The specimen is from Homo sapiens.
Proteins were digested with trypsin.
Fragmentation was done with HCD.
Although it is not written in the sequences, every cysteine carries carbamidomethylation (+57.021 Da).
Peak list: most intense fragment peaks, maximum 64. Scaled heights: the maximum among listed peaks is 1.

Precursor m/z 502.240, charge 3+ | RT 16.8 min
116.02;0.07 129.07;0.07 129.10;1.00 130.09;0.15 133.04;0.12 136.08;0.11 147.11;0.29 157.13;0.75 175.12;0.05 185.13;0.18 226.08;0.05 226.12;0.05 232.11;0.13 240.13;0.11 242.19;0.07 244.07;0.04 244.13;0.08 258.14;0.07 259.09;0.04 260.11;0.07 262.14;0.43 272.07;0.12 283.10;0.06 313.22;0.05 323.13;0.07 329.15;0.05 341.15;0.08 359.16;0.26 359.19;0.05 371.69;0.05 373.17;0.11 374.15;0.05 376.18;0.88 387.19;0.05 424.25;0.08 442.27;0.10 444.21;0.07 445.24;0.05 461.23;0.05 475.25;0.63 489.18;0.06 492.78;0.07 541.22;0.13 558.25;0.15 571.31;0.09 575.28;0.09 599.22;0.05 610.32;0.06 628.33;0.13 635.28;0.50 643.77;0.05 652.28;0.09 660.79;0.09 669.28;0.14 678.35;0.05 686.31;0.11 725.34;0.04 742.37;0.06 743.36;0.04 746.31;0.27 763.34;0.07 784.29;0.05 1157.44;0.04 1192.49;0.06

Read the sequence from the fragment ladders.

Since the precursor at m/z 502.240 has charge 3+, its neutral mass is 1503.698 Da.

Beginning at water plus a proton (19.018), read the y ions from the C-terminus:
y1 147.11: +128.09 = K
y2 262.14: +115.03 = D
y3 376.18: +114.04 = N
y4 475.25: +99.07 = V
y5 635.28: +160.03 = C(+57.02)
y6 763.34: +128.06 = Q
y(n) 1192.49: +429.15 = an unassigned stretch
Intact peptide (MH+) less the final y ion: 312.22 = a gap consistent with R + R

b ladder from the N-terminus, baseline proton = 1.007:
b2 185.13: +184.12 = a gap that could be A + L/I
b3 313.22: +128.09 = K
b4 442.27: +129.05 = E
b5 571.31: +129.04 = E
b6 628.33: +57.02 = G
b7 742.37: +114.04 = N

Combined: [184.12]KEEGNQCVNDK. These steps give only the mass of each gap.

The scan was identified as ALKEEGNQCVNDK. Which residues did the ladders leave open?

Gap 184.12 -> AL (184.121)
Calculated mass 1503.699 Da; observed 1503.698 Da.

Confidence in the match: 0.99
What each peak is: 129.10 (y1-H2O), 130.09 (y1-NH3), 133.04 (C(cam) immonium), 147.11 (y1), 157.13 (a2), 185.13 (b2), 232.11 (int CV-CO), 240.13 (int KE-H2O), 242.19 (int LK), 244.13 (y2-H2O), 258.14 (int KE), 259.09 (int EE), 260.11 (int CV), 262.14 (y2), 313.22 (b3), 329.15 (int VND), 359.16 (y3-NH3), 371.69 (b7++), 373.17 (y6-H2O++), 374.15 (int CVN), 376.18 (y3), 387.19 (int KEE), 424.25 (b4-H2O), 442.27 (b4), 444.21 (int KEEG), 475.25 (y4), 489.18 (int CVND), 571.31 (b5), 610.32 (b6-H2O), 628.33 (b6), 635.28 (y5), 652.28 (y11-NH3++), 660.79 (y11++), 725.34 (b7-NH3), 742.37 (b7), 746.31 (y6-NH3), 763.34 (y6), 1192.49 (y10)